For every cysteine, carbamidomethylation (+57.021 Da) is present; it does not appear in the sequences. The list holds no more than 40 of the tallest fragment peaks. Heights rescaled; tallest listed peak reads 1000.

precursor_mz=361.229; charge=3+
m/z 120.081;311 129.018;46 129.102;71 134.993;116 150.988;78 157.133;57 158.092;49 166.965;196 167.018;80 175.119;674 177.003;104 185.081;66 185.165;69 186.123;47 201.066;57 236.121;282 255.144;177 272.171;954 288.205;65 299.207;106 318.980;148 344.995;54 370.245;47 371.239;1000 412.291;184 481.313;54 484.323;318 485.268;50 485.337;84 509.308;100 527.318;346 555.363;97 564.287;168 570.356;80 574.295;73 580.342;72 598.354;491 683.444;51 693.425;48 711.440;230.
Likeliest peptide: KGLLDAIVPR, probability 99%
Molecular formula: C49H88N14O13 | Theoretical neutral mass: 1080.6655 Da | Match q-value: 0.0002 | From protein: Acetyl-coenzyme A carboxylase carboxyl transferase subunit beta, chloroplastic (accD, P56765) | Residues: 457-466 | Species: Arabidopsis thaliana | Neutral mass: 1080.665 Da
Fragment assignments: y1 = 175.119, y2 = 272.171, y3 = 371.239, y4 = 484.323, y5 = 555.363, b2 = 186.123, b3 = 299.207, b4 = 412.291, b5 = 527.318, b6 = 598.354, b7 = 711.440, y1-NH3 = 158.092, y2-NH3 = 255.144, b5-H2O = 509.308, b6-H2O = 580.342, b7-H2O = 693.425, a6 = 570.356, a7 = 683.444

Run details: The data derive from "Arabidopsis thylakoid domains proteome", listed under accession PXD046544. The analysed material came from Arabidopsis thaliana. Thylakoids from rosettes solubilised with digitonin, fractions pelleted by differential centrifugation; short SDS-PAGE, in-gel trypsin digestion; C18 nanoLC 60 min gradient, Q Exactive HF data-dependent MS/MS, iRT peptides spiked. The sample: strain: Col-0; genotype: wild type; material: thylakoid stroma lamellae fraction. For digestion, trypsin was used. How were the ions fragmented? By HCD.